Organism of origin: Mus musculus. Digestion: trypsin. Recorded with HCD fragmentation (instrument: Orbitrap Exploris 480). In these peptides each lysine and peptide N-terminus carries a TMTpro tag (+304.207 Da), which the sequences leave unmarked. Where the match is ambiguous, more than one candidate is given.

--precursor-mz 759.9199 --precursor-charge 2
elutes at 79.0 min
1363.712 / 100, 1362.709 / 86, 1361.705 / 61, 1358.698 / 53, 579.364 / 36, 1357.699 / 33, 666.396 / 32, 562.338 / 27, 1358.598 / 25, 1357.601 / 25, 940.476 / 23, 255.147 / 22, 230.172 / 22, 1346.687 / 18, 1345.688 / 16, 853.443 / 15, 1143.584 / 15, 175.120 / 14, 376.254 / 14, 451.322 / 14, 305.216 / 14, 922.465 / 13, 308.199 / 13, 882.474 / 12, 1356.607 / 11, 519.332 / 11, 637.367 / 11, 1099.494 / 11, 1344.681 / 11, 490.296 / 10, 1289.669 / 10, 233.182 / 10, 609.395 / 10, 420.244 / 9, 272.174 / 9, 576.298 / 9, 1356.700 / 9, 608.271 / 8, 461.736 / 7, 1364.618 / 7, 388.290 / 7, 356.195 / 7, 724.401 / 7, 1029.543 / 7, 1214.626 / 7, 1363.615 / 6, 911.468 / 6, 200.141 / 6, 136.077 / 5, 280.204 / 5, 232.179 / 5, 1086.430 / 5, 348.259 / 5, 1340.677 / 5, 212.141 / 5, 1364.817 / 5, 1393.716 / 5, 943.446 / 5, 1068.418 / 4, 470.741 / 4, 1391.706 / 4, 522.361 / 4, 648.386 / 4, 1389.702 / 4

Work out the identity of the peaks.
y1 +R: 175.120
y2 +P: 272.174
y5 +PPL: 579.364
y6 +S: 666.396
y8 +SE: 882.474
y9 +F: 1029.543
y10 +N: 1143.584
b1 +A: 376.254
b2 +N: 490.296
b3 +F: 637.367
b4 +S: 724.401
b5 +E: 853.443
b6 +S: 940.476
y2-NH3: 255.147
y5-NH3: 562.338
y6-H2O: 648.386
b6-H2O: 922.465
a1: 348.259
int PPL: 308.199
cleaved tag: 305.216

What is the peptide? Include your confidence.
1. ANFSESPPLPR	99%

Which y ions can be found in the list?
y1, y2, y5, y6, y8, y9 and y10.